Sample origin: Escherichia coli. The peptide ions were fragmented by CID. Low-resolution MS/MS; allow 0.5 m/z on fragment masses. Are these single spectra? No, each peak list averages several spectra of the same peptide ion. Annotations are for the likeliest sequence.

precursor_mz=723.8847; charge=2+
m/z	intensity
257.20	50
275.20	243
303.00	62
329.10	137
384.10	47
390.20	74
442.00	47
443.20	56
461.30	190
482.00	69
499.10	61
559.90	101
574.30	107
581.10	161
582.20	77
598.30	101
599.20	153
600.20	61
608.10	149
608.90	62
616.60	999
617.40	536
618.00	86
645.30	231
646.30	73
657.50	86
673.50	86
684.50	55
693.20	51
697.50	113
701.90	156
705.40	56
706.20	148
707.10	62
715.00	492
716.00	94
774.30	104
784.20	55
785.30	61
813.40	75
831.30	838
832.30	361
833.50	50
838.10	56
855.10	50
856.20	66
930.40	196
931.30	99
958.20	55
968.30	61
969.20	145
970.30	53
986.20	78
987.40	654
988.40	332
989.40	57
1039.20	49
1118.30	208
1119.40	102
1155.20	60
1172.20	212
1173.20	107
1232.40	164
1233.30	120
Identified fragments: 257.20 is y2-H2O+, 275.20 is y2+, 329.10 is b3+, 390.20 is y3+, 442.00 is b4-H2O+, 461.30 is y4+, 499.10 is b5-H2O+, 559.90 is y11++, 574.30 is y5+, 598.30 is b6-H2O+, 599.20 is b6-NH3+, 600.20 is b6-NH3+ 13C, 616.60 is y12++, 645.30 is y6+, 646.30 is y6+ 13C, 673.50 is y13++, 715.00 is precursor-H2O++, 774.30 is y7+, 784.20 is b8-H2O+, 785.30 is b8-NH3+, 813.40 is y8-H2O+, 831.30 is y8+, 832.30 is y8+ 13C, 856.20 is b9-NH3+, 930.40 is y9+, 931.30 is y9+ 13C, 968.30 is b10-H2O+, 986.20 is b10+, 987.40 is y10+, 988.40 is y10+ 13C, 1118.30 is y11+, 1119.40 is y11+ 13C, 1232.40 is y12+, 1233.30 is y12+ 13C
Peptide call: TLNMGVGEAIADKK - almost certain
Calculated mass: 1445.7548 Da
Intensity explained: 69%
Bond coverage: 12 of 13
Protein: Large ribosomal subunit protein uL5 (rplE, P62399)
Residues: 35-48
Stretches of unproven order: none